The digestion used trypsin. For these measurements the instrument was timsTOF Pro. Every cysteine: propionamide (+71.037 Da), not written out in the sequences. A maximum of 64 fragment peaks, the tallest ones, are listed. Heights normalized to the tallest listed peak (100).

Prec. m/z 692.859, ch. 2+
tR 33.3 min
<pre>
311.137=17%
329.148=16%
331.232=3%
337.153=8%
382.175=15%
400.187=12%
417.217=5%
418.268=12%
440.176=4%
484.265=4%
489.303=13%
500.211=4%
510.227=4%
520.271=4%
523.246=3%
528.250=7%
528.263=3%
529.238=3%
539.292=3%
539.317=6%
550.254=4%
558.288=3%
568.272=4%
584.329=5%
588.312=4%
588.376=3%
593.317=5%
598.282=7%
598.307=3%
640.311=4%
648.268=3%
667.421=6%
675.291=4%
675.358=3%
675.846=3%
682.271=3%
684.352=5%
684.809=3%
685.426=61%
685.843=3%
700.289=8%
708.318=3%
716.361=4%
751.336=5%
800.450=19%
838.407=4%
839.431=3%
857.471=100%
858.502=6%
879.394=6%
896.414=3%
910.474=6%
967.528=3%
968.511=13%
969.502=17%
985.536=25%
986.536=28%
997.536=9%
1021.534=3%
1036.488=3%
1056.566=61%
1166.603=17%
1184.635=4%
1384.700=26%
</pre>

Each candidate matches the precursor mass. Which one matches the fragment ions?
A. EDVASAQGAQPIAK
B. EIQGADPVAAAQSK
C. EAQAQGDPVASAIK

Chosen: C (EAQAQGDPVASAIK). A count of matched b and y ions gives 1 for A, 0 for B and 15 for C.

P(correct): 99%
Peaks accounted for: 311.137 (b3-H2O); 329.148 (b3); 331.232 (y3); 382.175 (b4-H2O); 400.187 (b4); 418.268 (y4); 484.265 (y10-H2O(2+)); 489.303 (y5); 510.227 (b5-H2O); 520.271 (y11-NH3(2+)); 528.250 (b5); 539.317 (int(PVASAI)); 588.376 (y6); 667.421 (y7-H2O); 682.271 (b7-H2O); 684.352 (parent-NH3(2+)); 685.426 (y7); 700.289 (b7); 800.450 (y8); 857.471 (y9); 879.394 (b9-NH3); 896.414 (b9); 967.528 (y10-H2O); 968.511 (y10-NH3); 985.536 (y10); 986.536 (y10 iso1); 1036.488 (b11-H2O); 1056.566 (y11); 1166.603 (y12-H2O); 1184.635 (y12)